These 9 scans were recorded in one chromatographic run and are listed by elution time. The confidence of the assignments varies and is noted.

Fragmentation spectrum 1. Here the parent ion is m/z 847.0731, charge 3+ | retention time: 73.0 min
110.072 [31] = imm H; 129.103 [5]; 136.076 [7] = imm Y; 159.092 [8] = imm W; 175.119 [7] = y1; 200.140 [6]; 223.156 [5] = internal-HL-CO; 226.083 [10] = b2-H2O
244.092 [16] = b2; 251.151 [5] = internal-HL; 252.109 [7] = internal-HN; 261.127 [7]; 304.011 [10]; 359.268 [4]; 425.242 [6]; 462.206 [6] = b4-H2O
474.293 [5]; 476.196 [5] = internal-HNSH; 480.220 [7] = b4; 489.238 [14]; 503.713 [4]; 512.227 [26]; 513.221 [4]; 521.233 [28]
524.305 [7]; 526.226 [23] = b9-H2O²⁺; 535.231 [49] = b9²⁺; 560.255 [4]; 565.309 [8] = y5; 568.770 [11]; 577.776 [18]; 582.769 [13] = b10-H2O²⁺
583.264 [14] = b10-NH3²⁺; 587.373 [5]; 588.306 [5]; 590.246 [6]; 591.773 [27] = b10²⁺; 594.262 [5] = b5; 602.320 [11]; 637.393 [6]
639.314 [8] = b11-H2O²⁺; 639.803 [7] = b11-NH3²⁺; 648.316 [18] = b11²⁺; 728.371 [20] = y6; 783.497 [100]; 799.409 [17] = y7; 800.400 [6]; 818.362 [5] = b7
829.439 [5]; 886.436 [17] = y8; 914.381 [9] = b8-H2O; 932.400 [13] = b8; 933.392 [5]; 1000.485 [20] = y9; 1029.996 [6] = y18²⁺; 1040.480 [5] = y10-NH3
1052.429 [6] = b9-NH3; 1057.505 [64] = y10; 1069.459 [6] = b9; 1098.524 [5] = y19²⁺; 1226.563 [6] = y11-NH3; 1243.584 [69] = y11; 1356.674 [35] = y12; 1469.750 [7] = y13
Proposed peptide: ENVHNSHNHLLWGNSAYAFATR via the M+1 peak [confident, 99%]
Modifications: none; Calculated monoisotopic mass: 2537.1949 Da; Explained intensity: 66%; Bonds covered: 16 of 21; Source protein: Type VI secretion protein, EvpB/VC_A0108 family (evpB, A0AAI8MPS7); Position in protein: 255-276; Species: Helicobacter cinaedi; Neutral mass: 2538.197 Da (M+1 peak)

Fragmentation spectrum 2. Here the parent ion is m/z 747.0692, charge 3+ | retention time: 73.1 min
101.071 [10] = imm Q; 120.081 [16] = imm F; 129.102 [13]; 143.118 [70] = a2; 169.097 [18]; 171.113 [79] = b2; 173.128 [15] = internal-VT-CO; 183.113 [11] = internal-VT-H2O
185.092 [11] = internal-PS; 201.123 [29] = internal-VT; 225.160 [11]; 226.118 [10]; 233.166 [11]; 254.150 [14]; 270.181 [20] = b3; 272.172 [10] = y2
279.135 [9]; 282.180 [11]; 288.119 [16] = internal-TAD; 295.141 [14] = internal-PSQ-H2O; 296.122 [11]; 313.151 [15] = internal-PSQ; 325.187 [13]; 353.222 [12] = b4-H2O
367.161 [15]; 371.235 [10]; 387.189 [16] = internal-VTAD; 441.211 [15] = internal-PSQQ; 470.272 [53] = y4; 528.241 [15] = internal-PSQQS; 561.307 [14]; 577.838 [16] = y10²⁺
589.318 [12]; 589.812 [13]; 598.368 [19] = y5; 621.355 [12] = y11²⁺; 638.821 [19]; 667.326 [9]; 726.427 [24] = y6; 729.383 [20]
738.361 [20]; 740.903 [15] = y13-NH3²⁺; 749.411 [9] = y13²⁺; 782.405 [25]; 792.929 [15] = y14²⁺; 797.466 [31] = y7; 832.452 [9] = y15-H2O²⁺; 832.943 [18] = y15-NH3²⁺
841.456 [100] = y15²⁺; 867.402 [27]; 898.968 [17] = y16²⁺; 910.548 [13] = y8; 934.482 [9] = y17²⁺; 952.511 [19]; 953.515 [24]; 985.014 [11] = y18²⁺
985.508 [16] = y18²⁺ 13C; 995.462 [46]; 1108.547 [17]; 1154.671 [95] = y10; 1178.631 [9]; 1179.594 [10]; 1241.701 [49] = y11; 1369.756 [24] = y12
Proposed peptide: AVVTADPSQQSPFLAQKPTPR via the M+1 peak [confident, 99%]
Modifications: none; Calculated monoisotopic mass: 2237.1804 Da; Explained intensity: 68%; Bonds covered: 16 of 20; Neutral mass: 2238.186 Da (M+1 peak)

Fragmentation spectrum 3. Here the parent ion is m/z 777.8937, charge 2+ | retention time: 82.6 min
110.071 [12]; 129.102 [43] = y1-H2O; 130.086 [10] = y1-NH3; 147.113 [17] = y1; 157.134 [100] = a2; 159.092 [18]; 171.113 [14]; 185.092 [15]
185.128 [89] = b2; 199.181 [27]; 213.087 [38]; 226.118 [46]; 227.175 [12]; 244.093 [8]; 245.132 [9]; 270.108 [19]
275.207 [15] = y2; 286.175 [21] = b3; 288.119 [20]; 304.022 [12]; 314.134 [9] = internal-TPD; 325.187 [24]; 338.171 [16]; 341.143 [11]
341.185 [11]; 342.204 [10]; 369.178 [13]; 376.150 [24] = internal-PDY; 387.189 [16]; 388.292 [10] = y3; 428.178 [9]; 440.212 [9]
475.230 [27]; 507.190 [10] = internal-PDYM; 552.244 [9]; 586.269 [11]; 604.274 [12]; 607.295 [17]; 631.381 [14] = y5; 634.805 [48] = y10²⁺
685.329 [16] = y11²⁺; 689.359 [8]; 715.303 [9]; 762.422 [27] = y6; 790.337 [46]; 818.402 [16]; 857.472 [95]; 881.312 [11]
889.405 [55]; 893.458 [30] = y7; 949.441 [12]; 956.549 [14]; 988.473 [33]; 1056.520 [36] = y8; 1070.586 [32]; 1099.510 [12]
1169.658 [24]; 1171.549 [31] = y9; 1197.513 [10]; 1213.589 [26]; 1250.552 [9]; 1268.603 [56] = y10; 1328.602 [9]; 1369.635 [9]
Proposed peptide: AITPDYMMNELKK via the M+1 peak [confident, 99%]
Modifications: none; Calculated monoisotopic mass: 1552.7629 Da; Explained intensity: 41%; Bonds covered: 10 of 12; Neutral mass: 1553.773 Da (M+1 peak)

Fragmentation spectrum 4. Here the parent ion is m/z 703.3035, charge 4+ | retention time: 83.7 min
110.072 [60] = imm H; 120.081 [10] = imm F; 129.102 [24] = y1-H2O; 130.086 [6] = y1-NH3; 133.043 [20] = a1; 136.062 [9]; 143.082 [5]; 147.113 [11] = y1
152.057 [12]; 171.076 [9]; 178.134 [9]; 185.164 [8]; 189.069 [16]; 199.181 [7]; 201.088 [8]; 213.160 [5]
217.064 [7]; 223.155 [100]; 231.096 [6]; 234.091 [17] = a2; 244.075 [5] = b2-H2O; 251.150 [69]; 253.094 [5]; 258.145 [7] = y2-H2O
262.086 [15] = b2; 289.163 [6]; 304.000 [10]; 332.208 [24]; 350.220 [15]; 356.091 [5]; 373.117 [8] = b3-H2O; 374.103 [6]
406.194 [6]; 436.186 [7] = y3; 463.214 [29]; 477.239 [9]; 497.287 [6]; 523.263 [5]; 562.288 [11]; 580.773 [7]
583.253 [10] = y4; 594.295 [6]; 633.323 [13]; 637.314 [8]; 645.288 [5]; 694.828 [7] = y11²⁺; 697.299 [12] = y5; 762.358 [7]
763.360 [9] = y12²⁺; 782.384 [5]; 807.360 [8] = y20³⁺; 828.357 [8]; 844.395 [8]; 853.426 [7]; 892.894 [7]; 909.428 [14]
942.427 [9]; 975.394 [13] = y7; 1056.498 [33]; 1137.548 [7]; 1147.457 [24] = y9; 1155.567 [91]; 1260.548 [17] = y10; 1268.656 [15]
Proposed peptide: C[Carbamidomethyl]TEAVDN[Deamidated]HVEEHKLGDFMNFC[Carbamidomethyl]EK [leaning, 75%]; alternatively C[Carbamidomethyl]TEAVDNHVEEHKLGDFMNFC[Carbamidomethyl]EK via the M+1 peak [doubtful, 15%]
The 1 Da shift has two readings: isotope or deamidation.
Neutral mass: 2809.185 Da

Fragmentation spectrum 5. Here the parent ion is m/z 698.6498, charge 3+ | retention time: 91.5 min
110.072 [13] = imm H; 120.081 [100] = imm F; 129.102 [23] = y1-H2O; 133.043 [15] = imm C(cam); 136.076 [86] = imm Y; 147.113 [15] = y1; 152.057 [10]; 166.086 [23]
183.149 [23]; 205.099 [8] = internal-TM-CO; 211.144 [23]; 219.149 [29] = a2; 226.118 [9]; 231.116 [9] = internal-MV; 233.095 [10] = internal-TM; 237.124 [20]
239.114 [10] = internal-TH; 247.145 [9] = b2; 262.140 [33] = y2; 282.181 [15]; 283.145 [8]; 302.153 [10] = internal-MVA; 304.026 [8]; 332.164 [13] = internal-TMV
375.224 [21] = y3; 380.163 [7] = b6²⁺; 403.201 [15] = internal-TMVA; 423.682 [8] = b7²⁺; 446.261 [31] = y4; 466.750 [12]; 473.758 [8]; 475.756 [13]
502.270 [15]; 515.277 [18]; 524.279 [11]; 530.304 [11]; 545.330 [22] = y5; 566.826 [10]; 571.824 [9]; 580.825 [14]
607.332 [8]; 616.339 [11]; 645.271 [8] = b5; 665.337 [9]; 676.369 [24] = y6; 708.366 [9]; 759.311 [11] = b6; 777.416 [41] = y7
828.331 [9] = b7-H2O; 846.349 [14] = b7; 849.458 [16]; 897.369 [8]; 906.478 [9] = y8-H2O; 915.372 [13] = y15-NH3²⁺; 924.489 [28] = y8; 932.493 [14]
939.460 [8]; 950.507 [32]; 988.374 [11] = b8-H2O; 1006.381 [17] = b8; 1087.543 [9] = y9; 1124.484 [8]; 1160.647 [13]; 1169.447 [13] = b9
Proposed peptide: FVTHC[Carbamidomethyl]NSC[Carbamidomethyl]YFTMVAIDK via the M+1 peak [confident, 99%]
Modifications: carbamidomethylation on C5 and carbamidomethylation on C8; Calculated monoisotopic mass: 2091.9216 Da; Explained intensity: 64%; Bonds covered: 13 of 16; Neutral mass: 2092.928 Da (M+1 peak)

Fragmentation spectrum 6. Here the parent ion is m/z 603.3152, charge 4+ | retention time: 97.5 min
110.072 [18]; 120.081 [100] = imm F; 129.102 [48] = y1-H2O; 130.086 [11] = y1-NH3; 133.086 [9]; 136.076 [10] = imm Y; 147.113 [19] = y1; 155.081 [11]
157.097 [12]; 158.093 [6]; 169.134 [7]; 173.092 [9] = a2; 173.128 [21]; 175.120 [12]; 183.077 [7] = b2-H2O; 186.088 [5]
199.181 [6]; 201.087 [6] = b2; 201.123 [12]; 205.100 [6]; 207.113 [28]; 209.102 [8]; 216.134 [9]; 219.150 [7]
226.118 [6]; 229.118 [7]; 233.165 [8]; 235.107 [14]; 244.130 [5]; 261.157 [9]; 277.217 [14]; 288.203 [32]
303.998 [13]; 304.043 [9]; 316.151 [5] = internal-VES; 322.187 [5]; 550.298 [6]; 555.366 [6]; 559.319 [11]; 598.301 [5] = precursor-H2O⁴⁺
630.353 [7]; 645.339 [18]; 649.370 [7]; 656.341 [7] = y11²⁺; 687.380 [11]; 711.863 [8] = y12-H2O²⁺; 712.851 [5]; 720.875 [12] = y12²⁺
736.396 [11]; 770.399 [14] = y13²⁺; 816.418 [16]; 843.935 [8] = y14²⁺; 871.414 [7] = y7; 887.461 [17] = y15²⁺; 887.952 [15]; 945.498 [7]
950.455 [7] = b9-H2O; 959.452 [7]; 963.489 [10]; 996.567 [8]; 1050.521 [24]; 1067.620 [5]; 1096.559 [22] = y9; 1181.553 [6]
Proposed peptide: EAFSSISFVESKPKDEYGFIK via the M+2 peak [fairly confident, 90%]
Modifications: none; Calculated monoisotopic mass: 2407.1947 Da; Explained intensity: 40%; Bonds covered: 9 of 20; Source protein: Lipoprotein (HCBAA847_0715, A0AAI8MLV0); Position in protein: 423-443; Species: Helicobacter cinaedi; Neutral mass: 2409.232 Da (M+2 peak)

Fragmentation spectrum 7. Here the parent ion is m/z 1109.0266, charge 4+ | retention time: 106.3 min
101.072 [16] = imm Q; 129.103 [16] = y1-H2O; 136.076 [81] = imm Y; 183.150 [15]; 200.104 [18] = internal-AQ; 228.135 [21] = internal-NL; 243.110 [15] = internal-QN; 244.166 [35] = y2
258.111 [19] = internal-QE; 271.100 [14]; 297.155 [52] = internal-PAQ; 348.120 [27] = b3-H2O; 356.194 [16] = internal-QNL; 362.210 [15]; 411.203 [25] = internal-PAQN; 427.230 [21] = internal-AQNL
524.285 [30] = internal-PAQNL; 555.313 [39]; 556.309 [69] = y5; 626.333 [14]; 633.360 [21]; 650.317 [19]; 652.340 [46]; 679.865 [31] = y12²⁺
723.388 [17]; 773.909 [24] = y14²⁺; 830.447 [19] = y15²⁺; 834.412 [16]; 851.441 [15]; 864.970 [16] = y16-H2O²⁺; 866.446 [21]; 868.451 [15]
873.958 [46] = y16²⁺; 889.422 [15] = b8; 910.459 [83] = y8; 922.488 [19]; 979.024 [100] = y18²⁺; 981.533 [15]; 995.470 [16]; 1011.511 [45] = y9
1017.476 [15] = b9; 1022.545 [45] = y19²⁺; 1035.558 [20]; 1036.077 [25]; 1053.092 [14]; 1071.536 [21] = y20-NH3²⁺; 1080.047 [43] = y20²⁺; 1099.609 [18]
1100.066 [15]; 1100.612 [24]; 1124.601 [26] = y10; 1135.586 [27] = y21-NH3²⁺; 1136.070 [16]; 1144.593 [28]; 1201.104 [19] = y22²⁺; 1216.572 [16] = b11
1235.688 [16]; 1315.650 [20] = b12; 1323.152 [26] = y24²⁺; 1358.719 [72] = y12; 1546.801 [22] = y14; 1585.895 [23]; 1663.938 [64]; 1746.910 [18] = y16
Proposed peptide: DSYPAQNLQAQVQESQDENQDSPISISTPHLTPQEPNTPK via the M+1 peak [fairly confident, 85%]
Modifications: none; Calculated monoisotopic mass: 4431.0739 Da; Explained intensity: 67%; Bonds covered: 18 of 39; Source protein: DNA segregation ATPase (FtsK/SpoIIIE, A0AAI8QH95); Position in protein: 230-269; Species: Helicobacter cinaedi; Neutral mass: 4432.077 Da (M+1 peak)

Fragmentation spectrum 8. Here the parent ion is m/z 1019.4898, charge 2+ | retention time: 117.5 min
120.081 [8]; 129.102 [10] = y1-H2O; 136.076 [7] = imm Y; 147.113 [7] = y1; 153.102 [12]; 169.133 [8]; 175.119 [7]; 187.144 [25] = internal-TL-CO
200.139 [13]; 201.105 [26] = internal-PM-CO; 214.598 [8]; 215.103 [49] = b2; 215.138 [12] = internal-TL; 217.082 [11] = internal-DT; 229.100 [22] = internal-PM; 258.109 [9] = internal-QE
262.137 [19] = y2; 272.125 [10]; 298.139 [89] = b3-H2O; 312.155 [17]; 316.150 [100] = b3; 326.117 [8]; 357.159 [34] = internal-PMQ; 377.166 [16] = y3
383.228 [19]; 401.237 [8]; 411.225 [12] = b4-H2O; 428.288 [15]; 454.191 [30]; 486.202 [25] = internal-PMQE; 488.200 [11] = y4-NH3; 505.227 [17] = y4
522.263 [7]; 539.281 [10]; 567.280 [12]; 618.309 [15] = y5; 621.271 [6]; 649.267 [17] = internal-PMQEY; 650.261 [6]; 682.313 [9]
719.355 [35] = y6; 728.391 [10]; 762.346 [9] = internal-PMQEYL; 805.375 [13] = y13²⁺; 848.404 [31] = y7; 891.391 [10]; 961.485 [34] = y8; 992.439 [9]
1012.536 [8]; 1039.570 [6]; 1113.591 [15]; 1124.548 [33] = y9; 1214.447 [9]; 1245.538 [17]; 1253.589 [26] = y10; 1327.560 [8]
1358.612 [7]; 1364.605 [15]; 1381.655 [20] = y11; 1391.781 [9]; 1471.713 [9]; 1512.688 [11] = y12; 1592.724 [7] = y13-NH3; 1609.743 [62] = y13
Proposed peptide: VDTLPMQEYLETLQN[Deamidated]DK [confident, 99%]
Modifications: deamidation on N15; Calculated monoisotopic mass: 2036.9612 Da; Precursor error: +1.9 ppm; Explained intensity: 70%; Bonds covered: 15 of 16; Neutral mass: 2036.965 Da

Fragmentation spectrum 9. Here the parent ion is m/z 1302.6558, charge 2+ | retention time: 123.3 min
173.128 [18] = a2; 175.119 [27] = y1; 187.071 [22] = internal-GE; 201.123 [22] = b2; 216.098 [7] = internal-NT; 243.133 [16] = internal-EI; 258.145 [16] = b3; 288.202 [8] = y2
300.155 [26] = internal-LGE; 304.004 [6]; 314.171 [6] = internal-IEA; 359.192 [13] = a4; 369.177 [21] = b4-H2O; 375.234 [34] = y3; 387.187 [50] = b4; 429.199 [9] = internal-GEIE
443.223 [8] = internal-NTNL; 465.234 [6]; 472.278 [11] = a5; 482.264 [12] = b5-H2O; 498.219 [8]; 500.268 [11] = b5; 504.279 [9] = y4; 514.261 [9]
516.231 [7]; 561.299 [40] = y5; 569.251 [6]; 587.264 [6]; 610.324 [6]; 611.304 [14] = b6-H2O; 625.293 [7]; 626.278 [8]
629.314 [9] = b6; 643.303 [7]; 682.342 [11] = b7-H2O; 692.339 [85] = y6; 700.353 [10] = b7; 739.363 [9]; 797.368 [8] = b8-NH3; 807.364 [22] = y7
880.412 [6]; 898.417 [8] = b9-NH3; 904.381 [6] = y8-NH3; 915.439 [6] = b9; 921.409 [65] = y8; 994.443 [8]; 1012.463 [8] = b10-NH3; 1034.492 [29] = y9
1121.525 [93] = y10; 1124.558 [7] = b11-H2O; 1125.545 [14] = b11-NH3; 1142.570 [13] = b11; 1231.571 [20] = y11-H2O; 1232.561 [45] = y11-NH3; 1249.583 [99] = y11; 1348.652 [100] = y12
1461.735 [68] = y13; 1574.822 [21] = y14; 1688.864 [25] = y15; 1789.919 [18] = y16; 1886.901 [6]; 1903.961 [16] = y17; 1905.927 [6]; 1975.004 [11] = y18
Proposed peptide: SLGEIEANTNLLVQSINDMGESIR via the M+1 peak [confident, 99%]
Modifications: none; Calculated monoisotopic mass: 2602.2908 Da; Explained intensity: 92%; Bonds covered: 22 of 23; Neutral mass: 2603.297 Da (M+1 peak)

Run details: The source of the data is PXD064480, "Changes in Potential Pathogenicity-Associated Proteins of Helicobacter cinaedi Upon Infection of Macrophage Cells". Organism: Helicobacter cinaedi CCUG 18818 = ATCC BAA-847. Experimental condition: strain: ATCC BAA-847. Digestion was done with trypsin. Data were collected on Q Exactive HF.